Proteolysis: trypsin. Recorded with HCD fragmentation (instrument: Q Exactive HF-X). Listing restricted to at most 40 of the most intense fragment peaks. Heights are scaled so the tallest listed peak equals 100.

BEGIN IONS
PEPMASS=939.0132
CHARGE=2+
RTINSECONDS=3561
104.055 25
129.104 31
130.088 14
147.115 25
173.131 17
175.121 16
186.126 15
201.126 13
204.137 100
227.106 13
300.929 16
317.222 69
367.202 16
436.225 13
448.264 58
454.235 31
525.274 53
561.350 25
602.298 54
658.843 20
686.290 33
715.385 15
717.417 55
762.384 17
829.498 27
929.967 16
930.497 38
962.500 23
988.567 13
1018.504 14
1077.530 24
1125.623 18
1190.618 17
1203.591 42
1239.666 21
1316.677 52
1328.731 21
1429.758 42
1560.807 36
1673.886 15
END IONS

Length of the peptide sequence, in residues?
Residues: 17.

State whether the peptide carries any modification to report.
Yes. Modification(s): cyclisation to pyroglutamate on the N-terminus.

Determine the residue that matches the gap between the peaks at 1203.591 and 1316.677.
The gap amounts to 113.086; the matching residue is leucine or isoleucine (L/I) at residue mass 113.084.

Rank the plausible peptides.
1) (pyro)-QLTQALNHENALLMIGK (prob. 0.99)

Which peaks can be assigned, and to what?
147.12 -> y1, 204.14 -> y2, 317.22 -> y3, 448.26 -> y4, 561.35 -> y5, 988.57 -> y9, 1125.62 -> y10, 1239.67 -> y11, 454.24 -> b4, 525.27 -> b5, 1018.50 -> b9, 1203.59 -> b11, 602.30 -> b11(2+), 1316.68 -> b12, 658.84 -> b12(2+), 1429.76 -> b13, 715.39 -> b13(2+), 1560.81 -> b14, 1673.89 -> b15, 129.10 -> y1-H2O, 130.09 -> y1-NH3, 186.13 -> y2-H2O, 436.23 -> b4-H2O, 930.50 -> prec-NH3(2+), 104.06 -> imm M

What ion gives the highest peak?
At m/z 204.137 the ion is y2, which denotes the last 2 residues (GK), charge 1+.

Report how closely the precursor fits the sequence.
A theoretical m/z of 939.0011 puts the error at +12.9 ppm.